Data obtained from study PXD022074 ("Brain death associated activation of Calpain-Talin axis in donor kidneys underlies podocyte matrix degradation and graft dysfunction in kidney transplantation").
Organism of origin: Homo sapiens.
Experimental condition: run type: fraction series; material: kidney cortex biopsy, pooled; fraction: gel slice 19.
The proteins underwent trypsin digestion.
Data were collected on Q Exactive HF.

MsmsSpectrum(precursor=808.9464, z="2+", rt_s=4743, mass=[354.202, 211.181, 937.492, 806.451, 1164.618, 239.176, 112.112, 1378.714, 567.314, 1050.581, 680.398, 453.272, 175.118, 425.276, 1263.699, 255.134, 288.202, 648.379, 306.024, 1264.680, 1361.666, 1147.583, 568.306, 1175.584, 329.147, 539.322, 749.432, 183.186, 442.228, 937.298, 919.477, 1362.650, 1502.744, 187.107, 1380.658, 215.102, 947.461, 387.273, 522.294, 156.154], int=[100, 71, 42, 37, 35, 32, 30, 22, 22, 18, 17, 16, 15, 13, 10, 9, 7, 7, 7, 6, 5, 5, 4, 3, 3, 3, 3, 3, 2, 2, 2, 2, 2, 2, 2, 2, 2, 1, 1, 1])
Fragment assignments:
mz,ion
175.12,y(1)
187.11,int(DV-CO)
211.18,a(2)
215.10,int(DV)
239.18,b(2)
288.20,y(2)
329.15,int(DVN)
354.20,b(3)
387.27,y(3)
425.28,a(4)
442.23,int(LDVN)
453.27,b(4)
539.32,a(5)
567.31,b(5)
648.38,y(5)
680.40,b(6)
749.43,y(6)
806.45,y(7)
919.48,y(8)-H2O
937.49,y(8)
1050.58,y(9)
1147.58,y(10)-NH3
1164.62,y(10)
1263.70,y(11)
1378.71,y(12)
Potential peptides:
* (+26.02)-VLDVNLMGTFNVIR (90%)
Mods: an acetaldehyde adduct on the N-terminus; Theoretical neutral mass: 1615.8756 Da; Matched intensity: 86%; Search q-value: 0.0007; Protein match: 3-hydroxyacyl-CoA dehydrogenase type-2 (HSD17B10, Q99714); Neutral mass: 1615.878 Da